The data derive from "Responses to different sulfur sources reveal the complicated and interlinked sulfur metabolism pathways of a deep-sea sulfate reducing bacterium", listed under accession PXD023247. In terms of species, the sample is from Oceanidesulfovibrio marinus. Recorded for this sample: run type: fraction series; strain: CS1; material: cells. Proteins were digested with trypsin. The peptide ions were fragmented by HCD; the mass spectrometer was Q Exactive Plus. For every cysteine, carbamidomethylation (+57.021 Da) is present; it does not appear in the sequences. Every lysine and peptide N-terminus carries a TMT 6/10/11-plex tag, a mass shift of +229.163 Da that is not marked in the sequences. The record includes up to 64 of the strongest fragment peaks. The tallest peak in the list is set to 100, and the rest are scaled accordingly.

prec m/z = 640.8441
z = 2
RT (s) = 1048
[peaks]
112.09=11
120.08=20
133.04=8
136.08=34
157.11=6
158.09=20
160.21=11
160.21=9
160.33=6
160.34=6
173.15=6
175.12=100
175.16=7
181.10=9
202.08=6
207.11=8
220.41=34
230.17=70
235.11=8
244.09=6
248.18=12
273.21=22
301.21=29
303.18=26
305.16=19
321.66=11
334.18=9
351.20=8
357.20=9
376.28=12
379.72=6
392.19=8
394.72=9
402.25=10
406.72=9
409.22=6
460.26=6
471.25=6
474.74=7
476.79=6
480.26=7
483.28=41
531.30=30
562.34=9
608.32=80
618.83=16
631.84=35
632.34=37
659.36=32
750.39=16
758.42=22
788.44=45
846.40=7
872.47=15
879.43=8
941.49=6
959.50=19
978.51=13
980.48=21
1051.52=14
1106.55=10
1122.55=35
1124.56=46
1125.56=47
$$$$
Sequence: ATEQVNSFR
Match probability: 99%
Mods: only the fixed ones; Formula: C52[13C]4H90N15[15N]O18; Mass error: +1.0 ppm; Bond coverage: 8 of 8; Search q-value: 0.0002; Protein: Peptidyl-tRNA hydrolase (pth, A0A6P1ZK17); Organism: Oceanidesulfovibrio marinus; Observed mass: 1279.674 Da
Assignments:
* 175.12 = y1
* 230.17 = whole tag
* 632.34 = precursor-NH3++
* 631.84 = precursor-H2O++
* 659.36 = b4
* 531.30 = b3
* 301.21 = b1
* 273.21 = a1
* 758.42 = b5
* 980.48 = y8
* 120.08 = immonium F
* 158.09 = y1-NH3
* 305.16 = y2-NH3
* 959.50 = b7
* 750.39 = y6
* 872.47 = b6
* 112.09 = immonium R-NH3
* 402.25 = b2
* 392.19 = y3-NH3
* 879.43 = y7
* 941.49 = b7-H2O
* 409.22 = y3
* 157.11 = y1-H2O